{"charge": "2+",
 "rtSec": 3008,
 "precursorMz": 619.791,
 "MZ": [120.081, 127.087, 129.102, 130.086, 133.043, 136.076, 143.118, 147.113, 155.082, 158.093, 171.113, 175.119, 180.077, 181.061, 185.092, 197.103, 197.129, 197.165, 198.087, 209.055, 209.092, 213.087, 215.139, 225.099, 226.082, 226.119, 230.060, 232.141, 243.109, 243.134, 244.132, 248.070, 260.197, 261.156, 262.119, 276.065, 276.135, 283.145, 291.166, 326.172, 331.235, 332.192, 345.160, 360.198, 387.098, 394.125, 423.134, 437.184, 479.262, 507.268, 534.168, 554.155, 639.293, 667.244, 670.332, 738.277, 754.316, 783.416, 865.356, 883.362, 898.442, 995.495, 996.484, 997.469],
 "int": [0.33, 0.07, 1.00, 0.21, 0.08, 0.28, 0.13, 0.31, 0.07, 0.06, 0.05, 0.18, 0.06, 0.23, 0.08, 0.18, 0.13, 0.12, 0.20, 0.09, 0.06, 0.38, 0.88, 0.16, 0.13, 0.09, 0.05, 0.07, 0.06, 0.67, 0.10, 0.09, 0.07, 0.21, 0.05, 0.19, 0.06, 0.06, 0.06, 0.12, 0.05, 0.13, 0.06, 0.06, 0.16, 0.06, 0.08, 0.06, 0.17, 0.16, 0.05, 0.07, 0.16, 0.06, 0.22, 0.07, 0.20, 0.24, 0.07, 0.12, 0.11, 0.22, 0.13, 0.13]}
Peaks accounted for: 147.113 y1 +K | 261.156 y2 +N | 332.192 y3 +A | 479.262 y4 +F | 639.293 y5 +C[+57.0215] | 754.316 y6 +D | 883.362 y7 +E | 243.134 b2 +LE | 129.102 y1-H2O | 130.086 y1-NH3 | 244.132 y2-NH3 | 865.356 y7-H2O | 215.139 a2 | 423.134 int DC[+57.0215]F | 120.081 immonium F | 133.043 immonium C(cam)
Peptide candidates:
1) LEIEDC[+57.0215]FANK	0.99
Mods: carbamidomethylation on C6
Elemental formula: C53H83N13O19S
Calculated monoisotopic mass: 1237.5649 Da
Bonds covered: 8 of 9
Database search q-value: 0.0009
Neutral mass: 1237.567 Da
Order not fixed by the main ion series: L1-E2

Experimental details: For digestion, trypsin was used. How were the spectra acquired? On Q Exactive, using HCD.